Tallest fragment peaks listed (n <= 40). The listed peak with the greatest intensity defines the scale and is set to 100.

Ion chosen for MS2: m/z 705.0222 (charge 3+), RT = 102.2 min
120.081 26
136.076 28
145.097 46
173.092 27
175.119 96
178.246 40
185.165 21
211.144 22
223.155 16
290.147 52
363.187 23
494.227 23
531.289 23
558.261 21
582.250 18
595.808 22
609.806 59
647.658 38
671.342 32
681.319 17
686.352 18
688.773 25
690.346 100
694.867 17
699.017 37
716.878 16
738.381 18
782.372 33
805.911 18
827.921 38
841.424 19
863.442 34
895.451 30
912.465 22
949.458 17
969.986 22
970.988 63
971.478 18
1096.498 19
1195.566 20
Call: TASQAGLIIPVEITVYEDR + a calcium ion in place of two protons (+37.947 Da) (site open) (confidence 90%)
Protein match: Large ribosomal subunit protein uL11 (rplK, Q2RFN5) | Protein's organism: Moorella thermoacetica | Precursor neutral mass: 2112.045 Da
Matched peaks: Y immonium at 136.076, a2+ at 145.097, b2+ at 173.092, y1+ at 175.119, internal-IP at 211.144, y2+ at 290.147, y4+ at 582.250, y17+++ at 647.658, y18+++ at 671.342, y5+ at 681.319, parent-H2O+++ at 699.017, y6+ at 782.372, y14++ at 827.921, y15++ at 863.442, y7+ at 895.451, y17++ at 970.988

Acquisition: Sample from Moorella thermoacetica ATCC 39073. The sample: strain: ATCC 39073. Proteins were cut into peptides with trypsin. Fragmentation: HCD; instrument: Orbitrap Fusion Lumos.